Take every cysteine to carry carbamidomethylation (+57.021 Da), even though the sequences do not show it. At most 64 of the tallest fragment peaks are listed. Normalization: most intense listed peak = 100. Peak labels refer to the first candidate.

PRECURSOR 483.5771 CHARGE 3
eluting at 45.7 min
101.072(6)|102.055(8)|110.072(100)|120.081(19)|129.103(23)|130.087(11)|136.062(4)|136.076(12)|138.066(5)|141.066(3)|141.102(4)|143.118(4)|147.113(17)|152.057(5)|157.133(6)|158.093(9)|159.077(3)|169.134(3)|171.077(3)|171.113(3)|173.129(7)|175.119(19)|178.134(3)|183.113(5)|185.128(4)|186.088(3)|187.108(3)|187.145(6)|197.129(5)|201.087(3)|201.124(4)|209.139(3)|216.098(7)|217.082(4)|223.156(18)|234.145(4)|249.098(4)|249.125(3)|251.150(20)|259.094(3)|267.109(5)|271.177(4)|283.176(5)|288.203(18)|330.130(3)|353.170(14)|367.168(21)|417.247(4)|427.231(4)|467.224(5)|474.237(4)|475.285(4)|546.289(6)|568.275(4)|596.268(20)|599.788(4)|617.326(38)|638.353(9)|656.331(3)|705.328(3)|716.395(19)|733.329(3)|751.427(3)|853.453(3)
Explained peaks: 175.119: y(1)+, 288.203: y(2)+, 417.247: y(3)+, 546.289: y(4)+, 617.326: y(5)+, 716.395: y(6)+, 853.453: y(7)+, 427.231: y(7)++, 599.788: y(10)++, 656.331: y(11)++, 251.150: b(2)+, 467.224: b(4)+, 596.268: b(5)+, 733.329: b(6)+, 367.168: b(6)++, 158.093: y(1)-NH3+, 271.177: y(2)-NH3+, 223.156: a(2)+, 568.275: a(5)+, 705.328: a(6)+, 143.118: internal VA-CO, 171.113: internal VA, 173.129: internal LS-CO, 183.113: internal LS-H2O, 201.087: internal AE, 201.124: internal LS, 217.082: internal SE, 249.098: internal EH-H2O, 259.094: internal EE, 267.109: internal EH, 330.130: internal AEE, 102.055: imm E, 110.072: imm H
Candidates:
* HLSEEHVAEELR, 99%
Chemical formula: C61H97N19O22 | Matched intensity: 65% | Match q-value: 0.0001 | Source protein: SWI/SNF chromatin remodeling complex subunit swsn-7 (swsn-7, Q09441) | Location: 965-976 | Protein's organism: Caenorhabditis elegans

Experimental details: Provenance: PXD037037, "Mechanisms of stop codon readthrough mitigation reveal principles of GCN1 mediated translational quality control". Species in the dataset: Caenorhabditis elegans and Homo sapiens. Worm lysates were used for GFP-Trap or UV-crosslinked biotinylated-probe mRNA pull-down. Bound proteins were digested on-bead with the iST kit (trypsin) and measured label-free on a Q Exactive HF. Proteins were subjected to digestion with trypsin. Tandem mass spectra were obtained on Q Exactive HF by means of HCD fragmentation.